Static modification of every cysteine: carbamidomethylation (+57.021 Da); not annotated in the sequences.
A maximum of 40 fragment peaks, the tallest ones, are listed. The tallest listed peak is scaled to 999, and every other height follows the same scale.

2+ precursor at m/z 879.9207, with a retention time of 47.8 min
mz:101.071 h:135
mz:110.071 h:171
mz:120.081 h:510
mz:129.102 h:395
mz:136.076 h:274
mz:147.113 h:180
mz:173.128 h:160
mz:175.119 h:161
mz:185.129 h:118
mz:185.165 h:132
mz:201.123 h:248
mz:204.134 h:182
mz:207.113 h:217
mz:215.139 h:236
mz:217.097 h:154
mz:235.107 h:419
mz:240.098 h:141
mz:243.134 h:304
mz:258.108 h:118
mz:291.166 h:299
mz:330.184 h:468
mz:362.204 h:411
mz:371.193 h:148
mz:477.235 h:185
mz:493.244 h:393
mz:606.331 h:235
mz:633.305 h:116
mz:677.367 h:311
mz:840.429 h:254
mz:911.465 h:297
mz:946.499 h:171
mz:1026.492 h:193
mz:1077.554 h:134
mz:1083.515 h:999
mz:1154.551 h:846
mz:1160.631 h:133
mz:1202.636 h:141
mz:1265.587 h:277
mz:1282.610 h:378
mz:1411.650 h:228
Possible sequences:
1. FSLEQAGDAYALMASGK: confident
Modified residues: none
Molecular formula: C77H119N19O26S
Precursor mass error: -1.5 ppm
Matched intensity: 89%
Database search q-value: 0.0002
Neutral mass: 1757.827 Da
Peak labels:
imm(Q) 101.07
imm(F) 120.08
y1-H2O 129.10
imm(Y) 136.08
y1 147.11
internal SL-CO 173.13
internal AL 185.13
internal SL 201.12
y2 204.13
a2 207.11
internal LE-CO 215.14
b2-H2O 217.10
b2 235.11
internal EQ-H2O 240.10
internal LE 243.13
internal EQ 258.11
y3 291.17
b3-H2O 330.18
y4 362.20
internal LEQ 371.19
b4 477.24
y5 493.24
y6 606.33
y7 677.37
y8 840.43
y9 911.47
y10 1026.49
y11 1083.52
y12 1154.55
y13-NH3 1265.59
y13 1282.61
y14 1411.65

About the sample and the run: Enzyme used for proteolysis: trypsin. MS instrument: Orbitrap Exploris 480 | fragmentation: HCD.